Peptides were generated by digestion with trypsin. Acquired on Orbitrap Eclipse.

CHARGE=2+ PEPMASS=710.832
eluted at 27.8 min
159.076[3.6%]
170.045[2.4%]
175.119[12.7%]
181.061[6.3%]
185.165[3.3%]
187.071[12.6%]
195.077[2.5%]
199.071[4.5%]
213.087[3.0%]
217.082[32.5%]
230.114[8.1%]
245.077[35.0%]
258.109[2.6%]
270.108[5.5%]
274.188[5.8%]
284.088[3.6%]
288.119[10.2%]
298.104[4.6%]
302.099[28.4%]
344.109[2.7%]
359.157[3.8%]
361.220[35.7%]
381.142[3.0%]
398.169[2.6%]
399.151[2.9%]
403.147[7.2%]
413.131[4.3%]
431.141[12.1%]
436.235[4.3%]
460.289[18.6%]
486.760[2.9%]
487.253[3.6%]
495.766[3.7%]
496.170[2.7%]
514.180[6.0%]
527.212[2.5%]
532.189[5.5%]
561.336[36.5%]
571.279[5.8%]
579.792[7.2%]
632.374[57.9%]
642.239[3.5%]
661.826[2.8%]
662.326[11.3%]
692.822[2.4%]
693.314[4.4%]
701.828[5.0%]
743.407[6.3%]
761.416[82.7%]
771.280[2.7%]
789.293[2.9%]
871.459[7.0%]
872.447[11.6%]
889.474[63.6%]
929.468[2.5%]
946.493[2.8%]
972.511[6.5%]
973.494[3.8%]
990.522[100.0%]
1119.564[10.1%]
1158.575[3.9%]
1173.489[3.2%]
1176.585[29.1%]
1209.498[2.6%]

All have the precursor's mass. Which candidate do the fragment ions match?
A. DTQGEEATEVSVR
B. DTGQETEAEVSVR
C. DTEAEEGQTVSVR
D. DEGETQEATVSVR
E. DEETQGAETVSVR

Option D, DEGETQEATVSVR.

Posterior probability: 99%
Marked peaks: 990.522 y9, 761.416 y7, 889.474 y8, 632.374 y6, 561.336 y5, 361.220 y3, 245.077 b2, 217.082 a2, 1176.585 y11, 302.099 b3, 460.289 y4, 175.119 y1, 187.071 internal EG, 431.141 b4, 872.447 y8-NH3, 288.119 internal GET, 1119.564 y10, 230.114 internal TQ, 403.147 a4, 579.792 y11-H2O++, 871.459 y8-H2O, 972.511 y9-H2O, 743.407 y7-H2O, 514.180 b5-H2O, 274.188 y2, 270.108 internal GET-H2O, 532.189 b5, 701.828 precursor-H2O++, 436.235 y8-H2O++, 413.131 b4-H2O, 1158.575 y11-H2O, 359.157 internal ETQ, 973.494 y9-NH3, 495.766 y9++, 159.076 internal EG-CO, 487.253 y9-NH3++, 284.088 b3-H2O, 642.239 b6-H2O, 789.293 b7, 486.760 y9-H2O++, 771.280 b7-H2O, 258.109 internal QE